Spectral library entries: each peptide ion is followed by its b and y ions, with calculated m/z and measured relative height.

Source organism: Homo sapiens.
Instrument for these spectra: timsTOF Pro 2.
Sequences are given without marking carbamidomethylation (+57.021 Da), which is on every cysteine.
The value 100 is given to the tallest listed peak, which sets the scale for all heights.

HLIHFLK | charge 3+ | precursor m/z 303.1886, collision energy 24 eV
  251.150	100 = b2
  364.234	33 = b3
  407.265	36 = y3
  501.293	36 = b4
  544.324	31 = y4

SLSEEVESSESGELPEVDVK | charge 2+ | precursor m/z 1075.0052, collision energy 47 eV
  417.198	67 = b4
  686.372	47 = y6
  861.384	93 = b8
  1072.552	24 = y10
  1077.458	81 = b10
  1201.595	100 = y11

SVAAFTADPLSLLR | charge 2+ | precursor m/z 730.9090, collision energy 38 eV
  258.145	41 = b3
  329.182	94 = b4
  401.287	21 = y3
  577.298	32 = b6
  698.456	71 = y6
  813.483	55 = y7
  884.520	48 = y8
  985.568	100 = y9
  1132.636	44 = y10
  1203.673	41 = y11
  1274.710	57 = y12

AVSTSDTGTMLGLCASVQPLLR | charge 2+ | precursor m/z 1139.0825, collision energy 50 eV
  359.193	92 = b4
  498.340	37 = y4
  626.398	91 = y5
  662.299	53 = b7
  725.467	35 = y6
  812.499	76 = y7
  820.368	50 = b9
  883.536	72 = y8
  951.409	84 = b10
  1043.567	28 = y9
  1064.493	88 = b11
  1121.514	34 = b12
  1156.651	45 = y10
  1213.672	49 = y11
  1234.598	64 = b13
  1326.756	100 = y12
  1394.629	61 = b14
  1457.797	44 = y13
  1558.844	50 = y14

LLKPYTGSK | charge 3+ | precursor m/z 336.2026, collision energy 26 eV
  291.166	47 = y3
  326.669	42 = y6²⁺
  390.716	42 = y7²⁺
  392.214	100 = y4
  447.258	35 = y8²⁺
  555.277	44 = y5
  652.330	88 = y6
  780.425	12 = y7

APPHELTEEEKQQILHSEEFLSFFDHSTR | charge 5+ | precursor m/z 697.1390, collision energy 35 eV
  363.199	37 = y3
  381.680	50 = y6²⁺
  403.209	41 = b4
  455.214	62 = y7²⁺
  498.730	100 = y8²⁺
  500.258	52 = y4
  532.251	49 = b5
  567.259	75 = b10²⁺
  615.284	71 = y5
  746.383	48 = b7
  759.365	67 = b13²⁺
  762.353	28 = y6
  875.426	38 = b8
  909.421	34 = y7
  926.437	54 = y15²⁺
  996.453	28 = y8
  1004.468	37 = b9
  1109.537	29 = y9
  1111.037	46 = y18²⁺
  1113.537	55 = b19²⁺
  1243.614	50 = b21²⁺
  1256.606	18 = y10

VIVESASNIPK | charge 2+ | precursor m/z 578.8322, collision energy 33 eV
  213.160	30 = b2
  244.166	65 = y2
  357.250	39 = y3
  558.325	27 = y5
  629.362	15 = y6
  716.394	29 = y7
  845.436	100 = y8
  944.505	91 = y9

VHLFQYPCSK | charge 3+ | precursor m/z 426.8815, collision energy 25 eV
  237.135	48 = b2
  350.219	48 = b3
  491.228	100 = y4
  497.287	55 = b4
  625.346	27 = b5
  654.292	50 = y5

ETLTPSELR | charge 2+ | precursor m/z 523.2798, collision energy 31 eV
  288.203	49 = y2
  445.229	27 = b4
  601.330	100 = y5
  702.378	64 = y6
  815.462	46 = y7
  916.510	60 = y8

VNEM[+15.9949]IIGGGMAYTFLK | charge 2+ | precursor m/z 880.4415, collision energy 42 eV
  490.197	37 = b4
  603.281	75 = b5
  716.365	83 = b6
  830.408	55 = b8
  930.475	100 = y8
  1018.470	44 = b10
  1044.518	64 = y10
  1157.602	47 = y11

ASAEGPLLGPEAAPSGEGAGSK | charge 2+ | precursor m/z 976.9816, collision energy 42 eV
  291.166	73 = y3
  359.156	92 = b4
  416.178	96 = b5
  419.225	92 = y5
  626.314	21 = b7
  739.398	100 = b8
  789.374	99 = y9
  796.420	58 = b9
  860.411	50 = y10
  931.448	12 = y11
  1093.552	64 = b12
  1157.543	96 = y13
  1164.589	79 = b13
  1214.565	90 = y14
  1594.807	75 = y18

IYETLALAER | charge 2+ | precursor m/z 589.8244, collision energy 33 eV
  488.283	51 = y4
  559.320	57 = y5
  672.404	71 = y6
  773.452	56 = y7
  902.494	71 = y8
  1065.557	100 = y9

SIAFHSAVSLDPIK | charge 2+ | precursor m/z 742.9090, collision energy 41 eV
  260.197	31 = y2
  272.160	23 = b3
  357.250	100 = y3
  419.229	28 = b4
  472.277	11 = y4
  556.288	30 = b5
  585.361	10 = y5
  643.320	27 = b6
  672.393	55 = y6
  714.357	22 = b7
  771.461	69 = y7
  813.425	38 = b8
  842.498	53 = y8
  900.457	18 = b9
  929.530	55 = y9
  1013.541	9 = b10
  1066.589	25 = y10
  1128.568	62 = b11
  1213.658	13 = y11
  1284.695	14 = y12
  1338.705	3 = b13

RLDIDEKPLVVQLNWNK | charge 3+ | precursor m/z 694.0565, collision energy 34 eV
  385.219	30 = b3
  447.235	28 = y3
  540.806	45 = b9²⁺
  561.278	38 = y4
  590.340	100 = b10²⁺
  605.851	56 = y10²⁺
  613.330	41 = b5
  639.874	45 = b11²⁺
  674.362	59 = y5
  703.904	19 = b12²⁺
  734.420	44 = y12²⁺
  742.373	56 = b6
  760.446	33 = b13²⁺
  802.421	35 = y6
  817.467	40 = b14²⁺
  870.468	30 = b7
  901.489	24 = y7
  1000.557	33 = y8
  1113.641	20 = y9
  1179.673	25 = b10
  1210.694	16 = y10
  1278.742	6 = b11
  1406.800	12 = b12